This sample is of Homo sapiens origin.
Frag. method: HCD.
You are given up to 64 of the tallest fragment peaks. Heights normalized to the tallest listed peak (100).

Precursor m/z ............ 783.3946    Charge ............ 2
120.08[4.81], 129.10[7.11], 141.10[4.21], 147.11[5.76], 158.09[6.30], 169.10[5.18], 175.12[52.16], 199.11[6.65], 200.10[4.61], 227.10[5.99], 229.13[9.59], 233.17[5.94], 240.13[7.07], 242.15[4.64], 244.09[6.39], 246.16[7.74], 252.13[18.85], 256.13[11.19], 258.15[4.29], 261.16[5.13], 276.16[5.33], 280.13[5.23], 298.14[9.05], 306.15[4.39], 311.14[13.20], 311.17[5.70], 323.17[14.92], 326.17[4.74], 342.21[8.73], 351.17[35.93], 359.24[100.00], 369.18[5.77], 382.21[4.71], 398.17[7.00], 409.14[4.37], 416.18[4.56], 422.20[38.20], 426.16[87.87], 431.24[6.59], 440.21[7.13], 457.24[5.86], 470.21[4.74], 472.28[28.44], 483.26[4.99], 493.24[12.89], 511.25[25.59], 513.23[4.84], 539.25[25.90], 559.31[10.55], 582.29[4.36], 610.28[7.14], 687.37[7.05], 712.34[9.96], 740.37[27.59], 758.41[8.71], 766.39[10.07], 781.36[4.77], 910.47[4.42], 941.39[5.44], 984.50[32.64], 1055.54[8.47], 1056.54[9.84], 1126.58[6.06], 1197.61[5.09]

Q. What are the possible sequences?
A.
- EPAAAAAPEAGASPVEK, probability 99%

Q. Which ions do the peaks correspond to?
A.
129.10: y1-H2O+
147.11: y1+
199.11: a2+
200.10: internal AGA
227.10: b2+
240.13: internal PAA
256.13: internal ASP
258.15: y2-H2O+
276.16: y2+
280.13: b3-H2O+
298.14: b3+
311.17: internal PAAA
326.17: internal PVE
351.17: b4-H2O+
369.18: b4+
382.21: internal PAAAA
422.20: b5-H2O+
440.21: b5+
472.28: y4+
483.26: a6+
493.24: b6-H2O+
511.25: b6+
513.23: internal PEAGAS
559.31: y5+
582.29: b7+
687.37: y7+
758.41: y8+
984.50: y10+
1055.54: y11+
1056.54: y11+ M+1
1126.58: y12+
1197.61: y13+

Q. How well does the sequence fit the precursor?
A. The computed m/z is 783.3939; the error is therefore +0.9 ppm.

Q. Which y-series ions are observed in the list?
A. y1, y2, y4, y5, y7, y8, y10, y11, y12 and y13.

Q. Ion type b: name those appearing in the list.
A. b2, b3, b4, b5, b6 and b7.